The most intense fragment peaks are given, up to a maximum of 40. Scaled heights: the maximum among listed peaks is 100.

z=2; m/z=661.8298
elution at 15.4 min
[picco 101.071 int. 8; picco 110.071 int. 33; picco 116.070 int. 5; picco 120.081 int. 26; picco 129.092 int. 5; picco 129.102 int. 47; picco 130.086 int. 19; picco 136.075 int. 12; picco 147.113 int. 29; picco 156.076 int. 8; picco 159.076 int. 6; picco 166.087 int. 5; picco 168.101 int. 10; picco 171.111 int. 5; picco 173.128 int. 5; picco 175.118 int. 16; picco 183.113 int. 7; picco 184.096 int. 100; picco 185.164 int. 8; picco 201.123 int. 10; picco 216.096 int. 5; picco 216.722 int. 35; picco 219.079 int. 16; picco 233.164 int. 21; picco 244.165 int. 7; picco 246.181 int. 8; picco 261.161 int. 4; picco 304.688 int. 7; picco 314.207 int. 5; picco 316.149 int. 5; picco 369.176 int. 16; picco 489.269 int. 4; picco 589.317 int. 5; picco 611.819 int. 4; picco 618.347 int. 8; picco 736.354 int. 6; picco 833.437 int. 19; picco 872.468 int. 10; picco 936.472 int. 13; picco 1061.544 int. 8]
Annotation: 147.113 -> y1+ | 246.181 -> y2+ | 589.317 -> y5+ | 736.354 -> y6+ | 936.472 -> y8+ | 159.076 -> b2+ | 129.102 -> y1-H2O+ | 130.086 -> y1-NH3+ | 872.468 -> y8-CH4SO+ | 369.176 -> b3-H2O+
Candidates: {"GTK(+100.02)SLM(+15.99)DEVVK": "99%"}
PTMs: succinylation on K3 and oxidation on M6 | Precursor mass error: +1.1 ppm | Explained intensity: 28% | Bond coverage: 6 of 10 | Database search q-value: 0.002 | Taxon: Mus musculus | Order taken from the database: G1-T2, S4-L5, D7-V9

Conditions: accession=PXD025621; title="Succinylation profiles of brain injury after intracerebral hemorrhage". Sample from Mus musculus. Recorded for this sample: strain: C57BL/6; material: brain tissue; treatment: sham (saline injection); time: 3 days after surgery; extract: succinyllysine-enriched peptides. Enzymatic digestion was performed using trypsin. The instrument in this experiment was Q Exactive HF; ions were fragmented by HCD.